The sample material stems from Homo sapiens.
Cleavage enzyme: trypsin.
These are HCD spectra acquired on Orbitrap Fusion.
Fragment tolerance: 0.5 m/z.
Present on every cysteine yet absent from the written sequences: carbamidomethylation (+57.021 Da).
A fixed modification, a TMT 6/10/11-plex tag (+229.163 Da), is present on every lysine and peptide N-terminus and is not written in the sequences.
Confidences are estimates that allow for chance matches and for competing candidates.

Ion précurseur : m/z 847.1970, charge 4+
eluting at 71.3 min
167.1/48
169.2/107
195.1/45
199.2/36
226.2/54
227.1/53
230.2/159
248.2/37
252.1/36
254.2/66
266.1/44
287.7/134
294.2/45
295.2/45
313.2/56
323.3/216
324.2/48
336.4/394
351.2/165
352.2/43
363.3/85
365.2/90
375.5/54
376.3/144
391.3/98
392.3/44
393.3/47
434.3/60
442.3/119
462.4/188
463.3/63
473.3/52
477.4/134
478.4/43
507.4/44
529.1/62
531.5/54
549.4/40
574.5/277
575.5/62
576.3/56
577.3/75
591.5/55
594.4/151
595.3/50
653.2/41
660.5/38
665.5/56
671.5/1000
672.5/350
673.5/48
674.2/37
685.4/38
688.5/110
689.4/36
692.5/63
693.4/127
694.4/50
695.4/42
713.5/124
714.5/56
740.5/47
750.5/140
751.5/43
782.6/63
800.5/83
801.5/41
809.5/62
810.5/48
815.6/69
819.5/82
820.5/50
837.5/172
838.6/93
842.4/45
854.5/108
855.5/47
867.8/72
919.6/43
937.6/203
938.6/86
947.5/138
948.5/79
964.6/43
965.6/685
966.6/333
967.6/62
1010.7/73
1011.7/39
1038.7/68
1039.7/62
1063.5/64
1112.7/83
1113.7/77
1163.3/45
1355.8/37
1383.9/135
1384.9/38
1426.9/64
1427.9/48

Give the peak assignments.
376.3 y1 +K, 477.4 y2 +T, 574.5 y3 +P, 287.7 y3^2+, 671.5 y4 +P, 336.4 y4^2+, 800.5 y5 +E, 1112.7 y8 +PSQ, 1383.9 y11 +PSS, 393.3 b1 +Y, 507.4 b3 +GG, 594.4 b4 +S, 693.4 b5 +V, 750.5 b6 +G, 837.5 b7 +S, 965.6 b8 +Q, 1355.8 b12, 1426.9 b13 +A, 782.6 y5-H2O, 819.5 b7-H2O, 947.5 b8-H2O, 365.2 a1, 665.5 a5, 937.6 a8, 478.4 y2 M+1, 575.5 y3 M+1, 595.3 b4 M+1, 672.5 y4 M+1, 694.4 b5 M+1, 751.5 b6 M+1, 801.5 y5 M+1, 820.5 b7-H2O M+1, 838.6 b7 M+1, 966.6 b8 M+1, 1384.9 y11 M+1, 1427.9 b13 M+1

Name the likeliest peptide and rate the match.
1) YGGSVGSQPPPVAPEPGPVPSSPSQEPPTK	99%